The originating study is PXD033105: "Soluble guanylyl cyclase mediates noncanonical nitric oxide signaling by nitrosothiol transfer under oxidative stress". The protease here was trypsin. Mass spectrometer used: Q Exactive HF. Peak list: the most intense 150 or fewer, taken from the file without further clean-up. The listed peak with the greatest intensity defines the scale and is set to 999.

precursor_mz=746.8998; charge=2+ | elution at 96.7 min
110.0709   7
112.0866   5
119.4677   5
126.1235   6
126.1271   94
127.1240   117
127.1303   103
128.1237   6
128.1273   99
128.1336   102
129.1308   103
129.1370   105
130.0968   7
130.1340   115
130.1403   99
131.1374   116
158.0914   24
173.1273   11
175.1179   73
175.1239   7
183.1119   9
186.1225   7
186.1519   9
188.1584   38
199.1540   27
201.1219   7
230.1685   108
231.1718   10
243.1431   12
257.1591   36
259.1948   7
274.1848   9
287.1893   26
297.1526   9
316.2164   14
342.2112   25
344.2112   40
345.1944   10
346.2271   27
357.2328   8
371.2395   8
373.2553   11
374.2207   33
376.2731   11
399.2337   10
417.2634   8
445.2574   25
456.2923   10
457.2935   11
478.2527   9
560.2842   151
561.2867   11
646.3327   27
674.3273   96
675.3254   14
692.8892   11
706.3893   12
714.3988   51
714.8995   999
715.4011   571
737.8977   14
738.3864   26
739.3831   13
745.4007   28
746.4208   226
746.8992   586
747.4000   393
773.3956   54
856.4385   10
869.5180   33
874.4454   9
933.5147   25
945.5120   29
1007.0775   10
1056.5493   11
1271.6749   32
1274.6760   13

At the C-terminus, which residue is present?
R (arginine).

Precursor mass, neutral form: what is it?
The value is 1491.785 Da, the product of (m/z − 1.00728) and 2.

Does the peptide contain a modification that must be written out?
Yes, report a TMT 6/10/11-plex tag on the N-terminus and oxidation on M9.

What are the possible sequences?
[TMT6plex]-GSADNVTVM[Oxidation]VVR
Estimated confidence: secure

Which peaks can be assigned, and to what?
R-NH3 immonium: 112.0866
reporter ion: 126.1235
reporter ion: 126.1271
reporter ion: 127.1240
reporter ion: 127.1303
reporter ion: 128.1237
reporter ion: 128.1273
reporter ion: 128.1336
reporter ion: 129.1308
reporter ion: 129.1370
reporter ion: 130.1340
reporter ion: 130.1403
reporter ion: 131.1374
y1-NH3: 158.0914
y1: 175.1179
whole tag: 230.1685
whole tag iso1: 231.1718
y2-NH3: 257.1591
a1: 259.1948
y2: 274.1848
b1: 287.1893
a2: 346.2271
y3: 373.2553
b2: 374.2207
a3: 417.2634
b3: 445.2574
y4-CH4SO: 456.2923
b4: 560.2842
b4 iso1: 561.2867
a5: 646.3327
b5: 674.3273
b5 iso1: 675.3254
precursor-CH4SO^2: 714.8995
precursor-CH4SO^2 iso1: 715.4011
precursor-H2O^2: 737.8977
precursor-NH3^2: 738.3864
a6: 745.4007
precursor^2: 746.8992
precursor^2 iso1: 747.4000
b6: 773.3956
b7-H2O: 856.4385
y8-CH4SO: 869.5180
b7: 874.4454
y8: 933.5147
b9-CH4SO: 1056.5493

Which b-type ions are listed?
b1, b2, b3, b4, b5, b6 and b7.